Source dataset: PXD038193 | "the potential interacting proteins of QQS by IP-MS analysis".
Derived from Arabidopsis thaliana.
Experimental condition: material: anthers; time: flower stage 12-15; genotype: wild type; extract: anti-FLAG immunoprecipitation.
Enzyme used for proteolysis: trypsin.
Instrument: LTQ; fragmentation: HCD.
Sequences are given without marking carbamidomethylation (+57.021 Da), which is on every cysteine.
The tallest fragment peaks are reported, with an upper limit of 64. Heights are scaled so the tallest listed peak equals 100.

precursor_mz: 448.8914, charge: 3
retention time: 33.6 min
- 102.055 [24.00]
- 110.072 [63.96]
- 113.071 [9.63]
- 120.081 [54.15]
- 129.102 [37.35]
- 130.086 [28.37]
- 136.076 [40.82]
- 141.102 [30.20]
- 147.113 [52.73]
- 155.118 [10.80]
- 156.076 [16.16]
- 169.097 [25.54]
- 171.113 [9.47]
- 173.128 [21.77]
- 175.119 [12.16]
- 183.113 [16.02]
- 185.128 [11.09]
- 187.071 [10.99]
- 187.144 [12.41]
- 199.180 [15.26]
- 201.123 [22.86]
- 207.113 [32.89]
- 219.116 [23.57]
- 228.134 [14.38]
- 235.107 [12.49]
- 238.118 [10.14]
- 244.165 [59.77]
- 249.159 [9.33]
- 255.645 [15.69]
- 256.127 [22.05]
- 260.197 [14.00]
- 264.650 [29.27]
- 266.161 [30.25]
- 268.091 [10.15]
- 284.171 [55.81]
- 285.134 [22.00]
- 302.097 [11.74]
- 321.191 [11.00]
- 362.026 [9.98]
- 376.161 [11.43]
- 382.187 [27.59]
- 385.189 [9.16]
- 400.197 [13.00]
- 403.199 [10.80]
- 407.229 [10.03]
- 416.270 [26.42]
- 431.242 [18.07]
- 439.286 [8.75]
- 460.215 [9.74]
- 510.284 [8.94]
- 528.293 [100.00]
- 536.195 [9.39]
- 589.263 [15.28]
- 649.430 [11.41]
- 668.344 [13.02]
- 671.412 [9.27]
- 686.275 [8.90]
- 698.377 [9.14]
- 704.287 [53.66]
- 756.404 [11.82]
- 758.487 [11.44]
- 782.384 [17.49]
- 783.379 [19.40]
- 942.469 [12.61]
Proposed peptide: PASFGEDLPFHK, probability 99%
PTMs: none
Elemental formula: C63H89N15O18
Precursor mass error: +1.0 ppm
Bond coverage: 10 of 11
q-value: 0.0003
Measured neutral mass: 1343.652 Da
Marked peaks:
147.113  y1+ +K
284.171  y2+ +H
431.242  y3+ +F
528.293  y4+ +P
264.650  y4++
321.191  y5++ +L
756.404  y6+ +D
942.469  y8+ +GE
169.097  b2+ +PA
256.127  b3+ +S
403.199  b4+ +F
460.215  b5+ +G
589.263  b6+ +E
704.287  b7+ +D
129.102  y1-H2O+
130.086  y1-NH3+
266.161  y2-H2O+
510.284  y4-H2O+
238.118  b3-H2O+
385.189  b4-H2O+
686.275  b7-H2O+
141.102  a2+
228.134  a3+
187.071  int GE
207.113  int SF-CO
235.107  int SF
285.134  int FH
302.097  int GED
382.187  int PFH
102.055  immonium E
110.072  immonium H
120.081  immonium F